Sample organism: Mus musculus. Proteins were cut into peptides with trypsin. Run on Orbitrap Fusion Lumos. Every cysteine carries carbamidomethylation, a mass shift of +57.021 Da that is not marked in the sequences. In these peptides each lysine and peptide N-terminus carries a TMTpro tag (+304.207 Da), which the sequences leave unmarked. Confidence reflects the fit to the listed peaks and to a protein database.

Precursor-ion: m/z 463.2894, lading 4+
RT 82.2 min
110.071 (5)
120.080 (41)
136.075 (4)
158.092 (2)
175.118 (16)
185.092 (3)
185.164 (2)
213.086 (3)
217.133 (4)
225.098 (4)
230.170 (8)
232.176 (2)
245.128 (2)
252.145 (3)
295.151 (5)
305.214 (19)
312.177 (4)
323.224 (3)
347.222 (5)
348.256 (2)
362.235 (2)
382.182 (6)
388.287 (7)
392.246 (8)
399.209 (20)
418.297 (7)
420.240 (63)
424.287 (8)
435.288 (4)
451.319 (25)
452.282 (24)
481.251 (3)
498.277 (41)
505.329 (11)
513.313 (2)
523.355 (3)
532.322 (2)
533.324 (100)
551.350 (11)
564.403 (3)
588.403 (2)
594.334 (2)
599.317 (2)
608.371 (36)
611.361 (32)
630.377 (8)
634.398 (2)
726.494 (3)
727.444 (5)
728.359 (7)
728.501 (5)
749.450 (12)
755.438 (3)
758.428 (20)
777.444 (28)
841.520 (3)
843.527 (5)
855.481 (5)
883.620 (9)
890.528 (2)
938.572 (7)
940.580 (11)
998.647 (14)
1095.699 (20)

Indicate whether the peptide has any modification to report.
Nope.

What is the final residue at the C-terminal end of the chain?
Lysine, symbol K.

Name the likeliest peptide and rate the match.
1. FVGFPDKK 99%

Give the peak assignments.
{"451.319": "y1", "883.620": "y2", "998.647": "y3", "1095.699": "y4", "452.282": "b1", "551.350": "b2", "608.371": "b3", "755.438": "b4", "424.287": "a1", "523.355": "a2", "727.444": "a4", "120.080": "F immonium", "305.214": "tag ion"}
Further peaks fit a co-eluting peptide: DLPFIVSHR/3 at m/z 463.27, with y1 175.118, y2 312.177, y3 399.209, y4 498.277, b2 533.324, y5 611.361, b3 630.377, y6 758.428, b4 777.444, y7 855.481, b5 890.528